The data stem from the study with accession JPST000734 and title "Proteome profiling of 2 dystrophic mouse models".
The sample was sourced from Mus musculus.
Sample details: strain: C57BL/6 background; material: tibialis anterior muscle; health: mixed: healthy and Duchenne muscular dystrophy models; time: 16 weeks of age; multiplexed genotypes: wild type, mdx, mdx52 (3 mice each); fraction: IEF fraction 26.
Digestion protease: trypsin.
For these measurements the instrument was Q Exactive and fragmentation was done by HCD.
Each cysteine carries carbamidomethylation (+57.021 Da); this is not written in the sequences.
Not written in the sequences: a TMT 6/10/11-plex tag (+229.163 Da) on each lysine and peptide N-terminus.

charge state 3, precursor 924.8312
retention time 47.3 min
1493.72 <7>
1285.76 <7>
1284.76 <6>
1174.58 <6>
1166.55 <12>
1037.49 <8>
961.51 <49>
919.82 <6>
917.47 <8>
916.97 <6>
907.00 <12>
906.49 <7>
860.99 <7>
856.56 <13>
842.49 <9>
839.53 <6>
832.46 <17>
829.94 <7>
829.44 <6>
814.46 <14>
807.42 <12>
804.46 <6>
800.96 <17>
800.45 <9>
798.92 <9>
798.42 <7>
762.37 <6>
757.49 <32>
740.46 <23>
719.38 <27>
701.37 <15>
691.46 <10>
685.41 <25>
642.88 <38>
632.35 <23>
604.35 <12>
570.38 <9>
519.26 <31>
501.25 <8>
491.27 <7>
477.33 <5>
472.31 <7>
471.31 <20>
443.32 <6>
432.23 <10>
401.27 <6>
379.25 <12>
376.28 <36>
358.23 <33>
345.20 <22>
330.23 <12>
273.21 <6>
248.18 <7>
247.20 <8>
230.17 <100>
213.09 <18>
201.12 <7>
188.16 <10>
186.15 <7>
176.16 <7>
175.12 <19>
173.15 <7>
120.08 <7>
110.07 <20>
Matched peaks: y1 376.28; y4 757.49; y4++ 379.25; y5 856.56; y10 1284.76; y10++ 642.88; y13++ 800.45; y15++ 906.49; b1 345.20; b2 432.23; b3 519.26; b4 632.35; b5 719.38; b6 832.46; b7 961.51; y4-NH3 740.46; y5-NH3 839.53; b3-H2O 501.25; b5-H2O 701.37; b6-H2O 814.46; a3 491.27; a4 604.35; a6 804.46; SI internal 201.12; PD internal 213.09; cleaved tag 230.17; y15++ isotope 907.00; y10 isotope 1285.76
Candidates:
#1 DSSISLEPDLSN[+0.9840]GGSNIVPQRK [almost certain, 98%]
Mods: deamidation on N12
Elemental formula: C112[13C]8H200N30[15N]2O42
Calculated monoisotopic mass: 2771.4707 Da
Explained intensity: 61%
Cleavages seen: 12 of 21
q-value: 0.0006
Source protein: Cardiomyopathy-associated protein 5 (Cmya5, Q70KF4)
Stretches of unproven order: P8-D9, L10-N12, G13-I17, P19-R21